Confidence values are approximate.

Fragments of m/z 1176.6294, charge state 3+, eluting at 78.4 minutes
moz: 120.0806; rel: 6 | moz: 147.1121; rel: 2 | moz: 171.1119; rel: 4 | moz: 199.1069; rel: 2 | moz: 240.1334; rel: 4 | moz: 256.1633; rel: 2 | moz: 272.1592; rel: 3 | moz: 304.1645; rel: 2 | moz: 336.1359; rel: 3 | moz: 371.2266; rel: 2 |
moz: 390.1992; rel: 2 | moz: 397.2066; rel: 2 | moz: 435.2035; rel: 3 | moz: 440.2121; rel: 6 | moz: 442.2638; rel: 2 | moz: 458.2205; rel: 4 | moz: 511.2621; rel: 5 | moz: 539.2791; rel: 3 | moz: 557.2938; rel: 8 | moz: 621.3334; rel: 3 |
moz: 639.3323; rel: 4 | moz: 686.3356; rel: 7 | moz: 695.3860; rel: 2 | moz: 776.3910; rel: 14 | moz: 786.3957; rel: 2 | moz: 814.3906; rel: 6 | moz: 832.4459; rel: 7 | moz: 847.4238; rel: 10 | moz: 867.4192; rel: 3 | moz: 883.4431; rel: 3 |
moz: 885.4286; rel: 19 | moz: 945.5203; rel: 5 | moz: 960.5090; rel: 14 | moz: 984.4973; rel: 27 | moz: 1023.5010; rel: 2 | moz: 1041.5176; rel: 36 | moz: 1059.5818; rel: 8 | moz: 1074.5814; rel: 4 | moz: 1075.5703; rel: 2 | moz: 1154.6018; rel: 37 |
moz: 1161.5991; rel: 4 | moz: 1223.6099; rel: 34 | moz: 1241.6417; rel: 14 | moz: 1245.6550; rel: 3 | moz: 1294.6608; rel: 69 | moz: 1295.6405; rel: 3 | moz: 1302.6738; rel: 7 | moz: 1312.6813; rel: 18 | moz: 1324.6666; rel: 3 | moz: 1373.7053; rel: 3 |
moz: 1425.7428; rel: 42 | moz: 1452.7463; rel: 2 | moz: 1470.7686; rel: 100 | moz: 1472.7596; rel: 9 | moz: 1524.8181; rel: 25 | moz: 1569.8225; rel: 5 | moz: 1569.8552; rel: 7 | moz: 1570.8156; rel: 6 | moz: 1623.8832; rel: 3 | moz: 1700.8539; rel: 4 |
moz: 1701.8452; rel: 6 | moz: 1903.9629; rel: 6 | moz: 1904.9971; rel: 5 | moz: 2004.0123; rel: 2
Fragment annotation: y1+ +K = 147.1121, y3+ +SY = 397.2066, y5+ +LE = 639.3323, y6+ +H = 776.3910, y7+ +A = 847.4238, y8+ +L = 960.5090, y9+ +V = 1059.5818, y10+ +W = 1245.6550, y11+ +G = 1302.6738, y12+ +A = 1373.7053, y13+ +P = 1470.7686, y14+ +V = 1569.8552, y15+ +M = 1700.8539, y18+ +VGF = 2004.0123, b2+ +TP = 199.1069, b5+ +TSA = 458.2205, b6+ +V = 557.2938, b7+ +E = 686.3356, b8+ +Q = 814.3906, b9+ +A = 885.4286, b10+ +V = 984.4973, b11+ +G = 1041.5176, b12+ +I = 1154.6018, b13+ +S = 1241.6417, b14+ +A = 1312.6813, b15+ +I = 1425.7428, b16+ +V = 1524.8181, b17+ +V = 1623.8832, y13-H2O+ = 1452.7463, b5-H2O+ = 440.2121, b6-H2O+ = 539.2791, b9-H2O+ = 867.4192, b11-H2O+ = 1023.5010, b13-H2O+ = 1223.6099, b14-H2O+ = 1294.6608, b14-NH3+ = 1295.6405, a2+ = 171.1119, a3+ = 272.1592, a8+ = 786.3957, internal-VVG = 256.1633, internal-VGF = 304.1645, internal-GFM = 336.1359, internal-SAIV = 371.2266, internal-VGFM = 435.2035, internal-PAGWV = 511.2621, Imm-F = 120.0806, y15+ 13C = 1701.8452
Matches:
  TPTSAVEQAVGISAIVVGFMVPAGWVLAHLESYK, probability 65%
  PTTSAVEQAVGISAIVVGFMVPAGWVLAHLESYK, probability 35%
These differ by one swap of neighbours.

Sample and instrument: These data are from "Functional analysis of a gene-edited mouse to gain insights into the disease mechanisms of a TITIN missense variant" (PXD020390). Material from Mus musculus was analysed. Sample details: material: heart. Digest: trypsin. Recorded on Q Exactive.